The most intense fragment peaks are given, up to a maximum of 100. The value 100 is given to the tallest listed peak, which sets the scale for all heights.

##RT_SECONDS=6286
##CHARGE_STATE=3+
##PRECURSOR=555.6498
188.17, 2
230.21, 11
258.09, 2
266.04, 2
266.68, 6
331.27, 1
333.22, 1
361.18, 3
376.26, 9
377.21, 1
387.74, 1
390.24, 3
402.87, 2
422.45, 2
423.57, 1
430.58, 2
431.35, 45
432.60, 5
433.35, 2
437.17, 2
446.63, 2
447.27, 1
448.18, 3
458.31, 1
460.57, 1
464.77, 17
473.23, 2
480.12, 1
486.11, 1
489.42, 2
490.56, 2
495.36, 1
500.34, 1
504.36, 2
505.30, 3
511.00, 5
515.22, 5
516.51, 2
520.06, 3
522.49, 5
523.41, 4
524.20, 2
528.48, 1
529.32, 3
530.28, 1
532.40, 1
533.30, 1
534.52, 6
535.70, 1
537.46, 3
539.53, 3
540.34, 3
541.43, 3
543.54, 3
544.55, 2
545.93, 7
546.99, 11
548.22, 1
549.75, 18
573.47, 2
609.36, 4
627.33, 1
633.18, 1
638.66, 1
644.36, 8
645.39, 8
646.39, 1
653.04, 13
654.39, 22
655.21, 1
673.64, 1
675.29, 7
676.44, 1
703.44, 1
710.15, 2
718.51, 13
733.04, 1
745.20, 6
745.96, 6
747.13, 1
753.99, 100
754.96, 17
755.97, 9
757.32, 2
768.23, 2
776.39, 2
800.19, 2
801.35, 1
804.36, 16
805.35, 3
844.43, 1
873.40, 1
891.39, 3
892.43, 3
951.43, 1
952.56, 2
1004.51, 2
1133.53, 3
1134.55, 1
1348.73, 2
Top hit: (tmt)-MSVQESLERK(tmt)
Confidence: 0.99
Mods: a TMT 6/10/11-plex tag on the N-terminus and a TMT 6/10/11-plex tag on K10
Elemental formula: C65[13C]8H127N17[15N]2O22S
Precursor error: -3.4 ppm
Matched intensity: 33%
Bond coverage: 8 of 9
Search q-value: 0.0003
Protein match: Glutamate dehydrogenase 1, mitochondrial (Glud1, P10860)
Location: 468-477
Precursor neutral mass: 1663.928 Da
Order not shown by the fragments: L7-E8
What each peak is:
- y2(2+), 266.68
- b1, 361.18
- y1, 376.26
- y1+i, 377.21
- y5(2+), 431.35
- b2, 448.18
- y2-17, 515.22
- b3-18, 529.32
- b3, 546.99
- prec-18(3+), 549.75
- y8(2+), 609.36
- y3-17 or y9-17(2+), 644.36
- b9(2+), 645.39
- y9(2+), 653.04
- b4, 675.29
- b4+i, 676.44
- b5, 804.36
- b5+i, 805.35
- b6, 891.39
- b8, 1133.53
- b8+i, 1134.55

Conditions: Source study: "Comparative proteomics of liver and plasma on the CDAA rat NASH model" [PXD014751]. Organism: Rattus norvegicus. Conditions of this sample: strain: Han Wistar (RjHan:WI); time: 12 weeks on diet; diet: CDAA and CSAA animals mixed in one TMT plex. The peptides come from proteins digested with trypsin. Mass spectrometer: Orbitrap Fusion Lumos. Fragmentation method: CID. Fragment m/z values are accurate only to about 0.5.